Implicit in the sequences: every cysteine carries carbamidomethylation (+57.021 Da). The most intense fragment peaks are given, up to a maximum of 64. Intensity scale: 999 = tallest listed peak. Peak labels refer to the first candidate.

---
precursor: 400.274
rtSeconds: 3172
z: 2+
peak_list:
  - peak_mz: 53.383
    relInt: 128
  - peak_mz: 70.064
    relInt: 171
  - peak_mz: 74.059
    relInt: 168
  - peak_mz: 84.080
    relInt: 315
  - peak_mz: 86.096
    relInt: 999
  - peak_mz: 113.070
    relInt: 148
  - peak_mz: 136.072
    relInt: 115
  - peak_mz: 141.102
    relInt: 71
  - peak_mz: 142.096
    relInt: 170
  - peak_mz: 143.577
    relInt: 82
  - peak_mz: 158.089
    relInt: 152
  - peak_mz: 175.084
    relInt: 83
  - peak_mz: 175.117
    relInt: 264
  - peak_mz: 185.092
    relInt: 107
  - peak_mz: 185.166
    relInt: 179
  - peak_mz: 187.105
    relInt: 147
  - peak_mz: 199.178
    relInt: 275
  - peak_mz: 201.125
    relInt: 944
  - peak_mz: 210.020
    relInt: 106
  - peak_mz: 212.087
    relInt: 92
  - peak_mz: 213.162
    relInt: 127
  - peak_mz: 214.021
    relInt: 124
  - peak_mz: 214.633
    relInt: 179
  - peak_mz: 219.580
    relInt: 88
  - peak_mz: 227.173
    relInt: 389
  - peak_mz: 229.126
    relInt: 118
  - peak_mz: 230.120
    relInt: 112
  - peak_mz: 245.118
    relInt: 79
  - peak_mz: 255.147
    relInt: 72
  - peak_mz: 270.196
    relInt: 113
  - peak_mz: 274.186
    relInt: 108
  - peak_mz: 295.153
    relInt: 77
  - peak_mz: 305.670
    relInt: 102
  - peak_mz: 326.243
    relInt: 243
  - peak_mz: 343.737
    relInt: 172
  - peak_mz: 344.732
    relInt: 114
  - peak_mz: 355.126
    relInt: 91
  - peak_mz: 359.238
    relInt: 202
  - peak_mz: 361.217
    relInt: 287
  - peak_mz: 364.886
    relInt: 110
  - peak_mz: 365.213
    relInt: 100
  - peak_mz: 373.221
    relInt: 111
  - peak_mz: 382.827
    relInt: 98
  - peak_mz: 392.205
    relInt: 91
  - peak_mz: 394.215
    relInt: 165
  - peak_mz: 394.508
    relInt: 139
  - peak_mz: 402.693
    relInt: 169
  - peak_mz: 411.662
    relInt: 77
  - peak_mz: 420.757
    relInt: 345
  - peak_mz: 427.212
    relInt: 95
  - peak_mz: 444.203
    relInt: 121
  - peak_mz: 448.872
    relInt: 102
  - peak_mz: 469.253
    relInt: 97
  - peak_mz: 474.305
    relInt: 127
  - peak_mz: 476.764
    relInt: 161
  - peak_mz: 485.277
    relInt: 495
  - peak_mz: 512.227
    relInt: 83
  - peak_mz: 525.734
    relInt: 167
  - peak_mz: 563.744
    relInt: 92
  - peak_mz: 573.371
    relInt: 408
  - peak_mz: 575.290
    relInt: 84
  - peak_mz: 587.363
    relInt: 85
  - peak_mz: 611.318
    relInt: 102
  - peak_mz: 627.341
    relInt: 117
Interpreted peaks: 175.117 = y1, 274.186 = y2, 361.217 = y3, 474.305 = y4, 573.371 = y5, 343.737 = y6++, 227.173 = b2, 326.243 = b3, 199.178 = a2, 86.096 = imm(L/I)
Likeliest peptide: IIVLSVR
Certainty: low
Next best: ILVLVSR (low)
The evidence is split between these peptides.
Precursor neutral mass: 798.533 Da

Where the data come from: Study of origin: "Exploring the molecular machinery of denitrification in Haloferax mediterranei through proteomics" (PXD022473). Biological source: Haloferax mediterranei ATCC 33500. The protease used was trypsin. Tandem mass spectra were obtained by CID.